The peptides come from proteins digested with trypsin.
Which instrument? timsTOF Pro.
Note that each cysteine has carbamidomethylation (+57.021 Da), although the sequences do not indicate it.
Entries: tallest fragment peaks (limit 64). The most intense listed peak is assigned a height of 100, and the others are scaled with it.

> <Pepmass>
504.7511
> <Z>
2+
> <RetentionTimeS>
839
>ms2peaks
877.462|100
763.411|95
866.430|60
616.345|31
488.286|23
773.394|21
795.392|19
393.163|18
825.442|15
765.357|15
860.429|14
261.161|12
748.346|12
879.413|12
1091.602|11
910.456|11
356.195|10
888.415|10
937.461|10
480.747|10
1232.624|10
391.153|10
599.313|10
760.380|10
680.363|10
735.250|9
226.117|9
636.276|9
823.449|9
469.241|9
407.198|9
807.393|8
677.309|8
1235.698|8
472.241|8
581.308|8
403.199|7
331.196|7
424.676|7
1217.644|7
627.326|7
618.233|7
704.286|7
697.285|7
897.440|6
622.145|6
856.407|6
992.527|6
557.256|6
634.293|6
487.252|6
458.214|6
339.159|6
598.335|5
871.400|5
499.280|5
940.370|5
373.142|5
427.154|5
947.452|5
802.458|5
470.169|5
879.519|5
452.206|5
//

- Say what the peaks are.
  y2+: 261.161
internal QNI: 356.195
b3+: 393.163
y4+: 488.286
y5-NH3+: 599.313
y5+: 616.345
b5-NH3+: 618.233
b6+: 748.346
y6+: 763.411
y7-NH3+: 860.429
y7+: 877.462

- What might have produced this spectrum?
  1) MNFQNINK - confident, 99%

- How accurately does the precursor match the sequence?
  The error is +1.8 ppm, given a calculated m/z of 504.7502.

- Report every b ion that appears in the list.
  b3 and b6.